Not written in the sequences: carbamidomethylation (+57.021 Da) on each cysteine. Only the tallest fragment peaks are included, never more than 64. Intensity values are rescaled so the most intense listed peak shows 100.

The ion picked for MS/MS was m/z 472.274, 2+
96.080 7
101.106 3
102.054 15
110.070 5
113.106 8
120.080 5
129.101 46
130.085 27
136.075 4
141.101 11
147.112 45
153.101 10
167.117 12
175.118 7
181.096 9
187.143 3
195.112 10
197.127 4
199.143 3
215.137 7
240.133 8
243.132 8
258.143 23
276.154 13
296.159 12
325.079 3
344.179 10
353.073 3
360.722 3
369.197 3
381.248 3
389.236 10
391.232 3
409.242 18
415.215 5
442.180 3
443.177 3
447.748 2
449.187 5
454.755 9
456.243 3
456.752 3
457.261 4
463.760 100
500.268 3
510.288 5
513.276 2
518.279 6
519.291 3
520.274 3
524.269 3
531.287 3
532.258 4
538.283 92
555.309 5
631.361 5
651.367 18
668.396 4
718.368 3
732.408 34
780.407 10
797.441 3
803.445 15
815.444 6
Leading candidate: ELIAQIEK (likely, 80%)
What each peak is: {"147.112": "y1", "276.154": "y2", "389.236": "y3", "243.132": "b2", "555.309": "b5", "668.396": "b6", "797.441": "b7", "129.101": "y1-H2O", "130.085": "y1-NH3", "258.143": "y2-H2O", "500.268": "y4-NH3", "409.242": "b4-H2O", "538.283": "b5-NH3", "651.367": "b6-NH3", "780.407": "b7-NH3", "102.054": "a1", "215.137": "a2", "463.760": "parent-NH3++", "101.106": "immonium K"}

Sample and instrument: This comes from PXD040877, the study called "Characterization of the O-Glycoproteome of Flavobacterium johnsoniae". Sample species: Flavobacterium johnsoniae UW101. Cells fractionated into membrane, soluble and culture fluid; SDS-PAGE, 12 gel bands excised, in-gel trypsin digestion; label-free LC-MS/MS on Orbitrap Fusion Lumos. Sample details: strain: UW101; material: soluble fraction; extract: SDS-PAGE gel bands, trypsin digest. The digesting enzyme was trypsin. Which instrument? Orbitrap Fusion Lumos.